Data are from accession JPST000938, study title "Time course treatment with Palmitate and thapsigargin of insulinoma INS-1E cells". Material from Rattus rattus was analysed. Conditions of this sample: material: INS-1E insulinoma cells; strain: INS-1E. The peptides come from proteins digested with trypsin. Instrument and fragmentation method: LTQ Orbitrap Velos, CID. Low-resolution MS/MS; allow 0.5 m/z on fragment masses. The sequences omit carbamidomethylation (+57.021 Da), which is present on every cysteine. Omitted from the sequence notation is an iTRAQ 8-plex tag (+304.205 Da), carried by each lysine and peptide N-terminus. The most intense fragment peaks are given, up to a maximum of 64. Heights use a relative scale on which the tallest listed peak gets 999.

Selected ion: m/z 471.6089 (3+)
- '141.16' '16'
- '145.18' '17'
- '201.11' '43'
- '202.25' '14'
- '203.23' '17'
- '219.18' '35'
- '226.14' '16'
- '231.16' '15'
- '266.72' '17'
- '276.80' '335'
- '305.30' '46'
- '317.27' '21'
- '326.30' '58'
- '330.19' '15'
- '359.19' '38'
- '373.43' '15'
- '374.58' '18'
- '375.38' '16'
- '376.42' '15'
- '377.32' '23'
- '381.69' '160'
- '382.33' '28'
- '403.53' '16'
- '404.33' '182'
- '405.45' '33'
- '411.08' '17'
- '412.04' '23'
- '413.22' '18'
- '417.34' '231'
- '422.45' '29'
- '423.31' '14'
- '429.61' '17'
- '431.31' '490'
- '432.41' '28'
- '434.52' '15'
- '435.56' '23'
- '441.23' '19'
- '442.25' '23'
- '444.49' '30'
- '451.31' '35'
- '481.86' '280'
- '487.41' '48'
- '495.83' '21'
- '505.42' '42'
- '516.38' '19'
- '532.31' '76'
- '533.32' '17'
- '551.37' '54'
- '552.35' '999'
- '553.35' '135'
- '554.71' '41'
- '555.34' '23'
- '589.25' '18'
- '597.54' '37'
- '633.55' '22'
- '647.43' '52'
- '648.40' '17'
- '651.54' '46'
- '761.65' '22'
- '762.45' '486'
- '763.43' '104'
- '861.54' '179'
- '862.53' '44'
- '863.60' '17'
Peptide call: VQDDVTK (99%)
Calculated mass: 1411.8132 Da
Explained intensity: 76%
Neutral mass: 1411.805 Da
Residues whose order the peaks leave open: none
Fragment ions: y_1 451.31; y_2 552.35; y_2²⁺ 276.80; y_3 651.54; y_3²⁺ 326.30; y_6²⁺ 505.42; b_1 404.33; b_2 532.31; b_3 647.43; b_4 762.45; b_4²⁺ 381.69; b_5 861.54; b_5²⁺ 431.31; b_6²⁺ 481.86; y_3-H2O 633.55; b_1 isotope 405.45; b_2 isotope 533.32; y_2 isotope 553.35; b_3 isotope 648.40; b_4 isotope 763.43; b_5 isotope 862.53